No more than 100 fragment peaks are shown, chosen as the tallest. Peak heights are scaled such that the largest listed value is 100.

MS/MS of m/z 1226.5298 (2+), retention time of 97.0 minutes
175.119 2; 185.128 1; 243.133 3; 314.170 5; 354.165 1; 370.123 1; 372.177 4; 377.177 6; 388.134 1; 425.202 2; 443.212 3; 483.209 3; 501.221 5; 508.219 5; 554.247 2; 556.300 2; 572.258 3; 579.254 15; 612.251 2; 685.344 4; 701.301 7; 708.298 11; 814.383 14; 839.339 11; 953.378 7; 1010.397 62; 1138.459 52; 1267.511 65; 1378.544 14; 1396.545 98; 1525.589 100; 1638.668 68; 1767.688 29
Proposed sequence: IAQ(deam)LEEELEEEQGNMEAMSDR
Probability correct: 0.90
Other possibilities: IAQ(deam)ELEELEEEQGNMEAMSDR (confidence 0.05)
Intensity explained: 92%
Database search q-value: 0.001
Taxon: Homo sapiens
Precursor neutral mass: 2451.045 Da
Identified fragments under the best match:
- 175.119: y1
- 377.177: y3
- 508.219: y4
- 579.254: y5
- 708.298: y6
- 839.339: y7
- 953.378: y8
- 1010.397: y9
- 1138.459: y10
- 1267.511: y11
- 1396.545: y12
- 1525.589: y13
- 1638.668: y14
- 185.128: b2
- 314.170: b3
- 556.300: b5
- 685.344: b6
- 814.383: b7
- 1378.544: y12-H2O
- 243.133: internal-Q(deam)L
- 354.165: internal-Q(deam)LE-H2O
- 370.123: internal-EEE-H2O
- 372.177: internal-Q(deam)LE
- 388.134: internal-EEE
- 443.212: internal-AQ(deam)LE
- 501.221: internal-Q(deam)LEE

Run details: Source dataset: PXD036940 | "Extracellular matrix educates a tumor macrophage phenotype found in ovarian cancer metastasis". Source organism: Homo sapiens. The sample: clinical group: ovarian cancer metastasis; extract: ECM enrichment, urea solubilization, trypsin digest. Digest: trypsin. What were the spectra measured on? Q Exactive.